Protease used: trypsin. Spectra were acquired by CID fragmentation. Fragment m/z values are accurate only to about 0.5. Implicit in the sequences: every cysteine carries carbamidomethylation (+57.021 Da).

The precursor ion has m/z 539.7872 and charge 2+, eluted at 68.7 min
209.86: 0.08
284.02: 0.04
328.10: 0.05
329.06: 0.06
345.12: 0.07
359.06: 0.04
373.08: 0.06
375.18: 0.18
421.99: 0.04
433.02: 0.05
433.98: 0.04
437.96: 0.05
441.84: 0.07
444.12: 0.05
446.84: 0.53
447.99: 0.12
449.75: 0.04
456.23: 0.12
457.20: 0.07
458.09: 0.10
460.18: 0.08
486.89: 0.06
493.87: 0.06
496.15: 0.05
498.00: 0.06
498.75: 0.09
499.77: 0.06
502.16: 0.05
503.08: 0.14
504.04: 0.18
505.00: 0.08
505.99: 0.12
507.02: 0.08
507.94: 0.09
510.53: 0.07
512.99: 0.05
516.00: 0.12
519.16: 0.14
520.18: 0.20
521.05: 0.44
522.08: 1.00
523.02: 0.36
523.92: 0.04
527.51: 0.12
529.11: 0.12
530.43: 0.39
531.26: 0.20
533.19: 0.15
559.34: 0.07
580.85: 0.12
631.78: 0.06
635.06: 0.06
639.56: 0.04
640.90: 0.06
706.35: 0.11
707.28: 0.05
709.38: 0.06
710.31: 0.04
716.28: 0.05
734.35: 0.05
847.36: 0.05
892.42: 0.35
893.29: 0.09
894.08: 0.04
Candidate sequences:
#1 SVWFDVIGR, 0.99
Modified residues: none | Molecular formula: C51H75N13O13 | Measured neutral mass: 1077.560 Da | Stretches of unproven order: S1-V2, G8-R9
Annotation: y4 = 444.12, y5 +D = 559.34, y6 +F = 706.35, y7 +W = 892.42, y7^2 = 446.84, b3 +SVW = 373.08, b4 +F = 520.18, b6 +DV = 734.35, b7 +I = 847.36, y3-NH3 = 328.10, b4-H2O = 502.16, b6-H2O = 716.28, precursor-H2O^2 = 530.43, y6+i = 707.28, y7+i = 893.29